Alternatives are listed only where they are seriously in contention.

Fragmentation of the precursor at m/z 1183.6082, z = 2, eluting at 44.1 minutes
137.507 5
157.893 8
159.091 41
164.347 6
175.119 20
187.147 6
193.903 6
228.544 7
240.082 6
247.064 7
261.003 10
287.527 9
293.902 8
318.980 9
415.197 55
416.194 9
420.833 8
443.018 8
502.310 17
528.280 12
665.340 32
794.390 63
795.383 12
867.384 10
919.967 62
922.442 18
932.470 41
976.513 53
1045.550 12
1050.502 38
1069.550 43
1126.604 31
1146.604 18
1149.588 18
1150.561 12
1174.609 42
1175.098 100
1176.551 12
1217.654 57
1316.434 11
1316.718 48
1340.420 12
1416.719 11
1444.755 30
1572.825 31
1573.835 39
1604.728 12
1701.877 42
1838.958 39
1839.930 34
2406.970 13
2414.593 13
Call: DLWIHEQQVATLTEAEAQKR
How sure: 0.99
Other candidates: none
Theoretical neutral mass: 2365.2026 Da | Protein match: Uncharacterized protein C8orf74 (C8orf74, Q6P047) | Location: 160-179 | Measured neutral mass: 2365.202 Da | Stretches of unproven order: D1-L2, T13-E16, A17-K19
Marked peaks:
* 175.119 = y1
* 502.310 = y4
* 932.470 = y8
* 1045.550 = y9
* 1146.604 = y10
* 1217.654 = y11
* 1316.718 = y12
* 1444.755 = y13
* 1572.825 = y14
* 1701.877 = y15
* 1838.958 = y16
* 919.967 = y16²⁺
* 976.513 = y17²⁺
* 1069.550 = y18²⁺
* 415.197 = b3
* 528.280 = b4
* 665.340 = b5
* 794.390 = b6
* 922.442 = b7
* 1050.502 = b8
* 1149.588 = b9
* 1416.719 = b12-H2O
* 1174.609 = precursor-H2O²⁺
* 1175.098 = precursor-NH3²⁺
* 159.091 = Imm-W
* 1573.835 = y14 isotope

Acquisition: The sample material stems from Homo sapiens. Enzyme used for proteolysis: trypsin. The spectra were recorded with HCD fragmentation.